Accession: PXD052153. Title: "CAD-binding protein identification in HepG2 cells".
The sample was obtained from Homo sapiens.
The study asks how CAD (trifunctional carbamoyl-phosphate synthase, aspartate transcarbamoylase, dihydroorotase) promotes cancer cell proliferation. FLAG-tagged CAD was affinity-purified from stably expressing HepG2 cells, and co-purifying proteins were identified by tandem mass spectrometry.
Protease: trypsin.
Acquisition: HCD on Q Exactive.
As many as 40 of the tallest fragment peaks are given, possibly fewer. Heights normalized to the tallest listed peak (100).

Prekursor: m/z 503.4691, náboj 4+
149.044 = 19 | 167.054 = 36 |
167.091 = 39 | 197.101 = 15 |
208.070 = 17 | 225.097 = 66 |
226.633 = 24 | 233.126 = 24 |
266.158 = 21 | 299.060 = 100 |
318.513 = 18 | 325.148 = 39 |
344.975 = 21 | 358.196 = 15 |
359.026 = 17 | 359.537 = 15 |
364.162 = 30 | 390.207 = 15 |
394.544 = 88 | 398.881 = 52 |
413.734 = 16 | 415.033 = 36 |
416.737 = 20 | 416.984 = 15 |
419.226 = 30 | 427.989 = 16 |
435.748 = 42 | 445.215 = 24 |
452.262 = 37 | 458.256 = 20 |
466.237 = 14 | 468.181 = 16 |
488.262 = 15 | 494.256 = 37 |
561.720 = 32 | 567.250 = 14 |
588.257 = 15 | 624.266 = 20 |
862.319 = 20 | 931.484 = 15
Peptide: SHDGAVH[Carbamidomethyl]KPYNC[Carbamidomethyl]SHC[Carbamidomethyl]GK, probability 0.30; or SHDGAVHK[Carbamidomethyl]PYNC[Carbamidomethyl]SHC[Carbamidomethyl]GK, probability 0.10
Observed mass: 2009.847 Da
Peak labels (best match): a2 at 197.10, b2 at 225.10, y3 at 364.16, b8^2+ at 445.22, b5 at 468.18, y9^2+ at 561.72, b6 at 567.25, y5 at 588.26, y7 at 862.32